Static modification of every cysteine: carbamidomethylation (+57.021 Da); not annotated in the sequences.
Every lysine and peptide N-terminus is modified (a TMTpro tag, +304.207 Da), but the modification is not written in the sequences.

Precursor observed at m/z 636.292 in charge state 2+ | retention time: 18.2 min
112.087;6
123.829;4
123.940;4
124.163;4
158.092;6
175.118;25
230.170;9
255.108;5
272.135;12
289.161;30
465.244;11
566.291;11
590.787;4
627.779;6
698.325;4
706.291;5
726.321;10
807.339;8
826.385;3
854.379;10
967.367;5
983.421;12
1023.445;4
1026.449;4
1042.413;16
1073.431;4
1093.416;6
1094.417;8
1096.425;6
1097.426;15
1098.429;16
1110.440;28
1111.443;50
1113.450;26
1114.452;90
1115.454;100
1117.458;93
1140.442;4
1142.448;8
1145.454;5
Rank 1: CTCQENR (99%)
Modifications: only the fixed ones
Molecular formula: C42[13C]7H83N15[15N]2O18S2
Monoisotopic mass: 1270.5719 Da
Taxon: Homo sapiens
Observed mass: 1270.569 Da
Stretches of unproven order: none
Marked peaks:
ion	m/z
y1	175.118
y2	289.161
y5	706.291
y6	807.339
b1	465.244
b2	566.291
b3	726.321
b4	854.379
b5	983.421
y1-NH3	158.092
y2-NH3	272.135
a3	698.325
a4	826.385
precursor-NH3^2+	627.779
immonium R-NH3	112.087

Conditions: Biological source: Homo sapiens. Enzymatic digestion was performed using trypsin. Fragment spectra were generated by HCD and measured on Orbitrap Exploris 480.